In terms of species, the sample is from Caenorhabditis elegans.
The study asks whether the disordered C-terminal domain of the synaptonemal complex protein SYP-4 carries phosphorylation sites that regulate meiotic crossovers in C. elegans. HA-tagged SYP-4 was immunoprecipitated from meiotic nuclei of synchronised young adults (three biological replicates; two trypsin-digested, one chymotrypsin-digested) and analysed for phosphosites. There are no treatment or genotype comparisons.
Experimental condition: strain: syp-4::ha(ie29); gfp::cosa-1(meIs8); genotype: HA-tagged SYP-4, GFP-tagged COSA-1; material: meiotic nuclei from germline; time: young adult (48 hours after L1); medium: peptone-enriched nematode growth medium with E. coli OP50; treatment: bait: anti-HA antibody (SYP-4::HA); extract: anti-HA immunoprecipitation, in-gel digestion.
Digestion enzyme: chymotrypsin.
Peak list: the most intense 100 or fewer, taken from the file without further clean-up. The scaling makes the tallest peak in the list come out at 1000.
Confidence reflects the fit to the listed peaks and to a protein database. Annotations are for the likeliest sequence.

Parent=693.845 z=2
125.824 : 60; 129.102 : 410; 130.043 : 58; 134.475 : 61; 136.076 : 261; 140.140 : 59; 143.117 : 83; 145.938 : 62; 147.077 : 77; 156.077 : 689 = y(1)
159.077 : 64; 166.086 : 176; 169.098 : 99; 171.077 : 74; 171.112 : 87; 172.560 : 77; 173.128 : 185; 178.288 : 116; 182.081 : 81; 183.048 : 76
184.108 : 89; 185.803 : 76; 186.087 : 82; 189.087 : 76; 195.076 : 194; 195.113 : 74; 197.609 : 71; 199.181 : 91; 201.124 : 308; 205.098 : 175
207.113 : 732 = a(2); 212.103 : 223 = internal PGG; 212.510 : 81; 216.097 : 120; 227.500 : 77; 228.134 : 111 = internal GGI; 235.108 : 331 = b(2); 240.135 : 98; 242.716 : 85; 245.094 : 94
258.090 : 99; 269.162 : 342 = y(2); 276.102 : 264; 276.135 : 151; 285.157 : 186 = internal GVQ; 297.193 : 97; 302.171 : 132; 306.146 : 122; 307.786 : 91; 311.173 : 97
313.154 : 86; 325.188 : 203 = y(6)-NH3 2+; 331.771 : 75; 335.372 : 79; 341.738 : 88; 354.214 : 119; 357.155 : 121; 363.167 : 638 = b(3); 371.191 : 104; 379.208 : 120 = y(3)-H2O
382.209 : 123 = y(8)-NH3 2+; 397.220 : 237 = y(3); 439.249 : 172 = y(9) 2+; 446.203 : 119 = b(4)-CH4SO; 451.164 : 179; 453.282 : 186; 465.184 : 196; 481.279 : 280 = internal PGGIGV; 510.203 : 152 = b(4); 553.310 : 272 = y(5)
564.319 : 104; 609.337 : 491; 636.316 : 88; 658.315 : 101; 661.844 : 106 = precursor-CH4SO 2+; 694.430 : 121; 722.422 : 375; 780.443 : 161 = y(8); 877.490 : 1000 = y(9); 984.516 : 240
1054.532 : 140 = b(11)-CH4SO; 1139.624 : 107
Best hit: SFQM[Oxidation]PGGIGVQIH
Reliability: 99%
Matched intensity: 45%; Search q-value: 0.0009; Precursor neutral mass: 1385.675 Da; Cleavage: one end was not made by the enzyme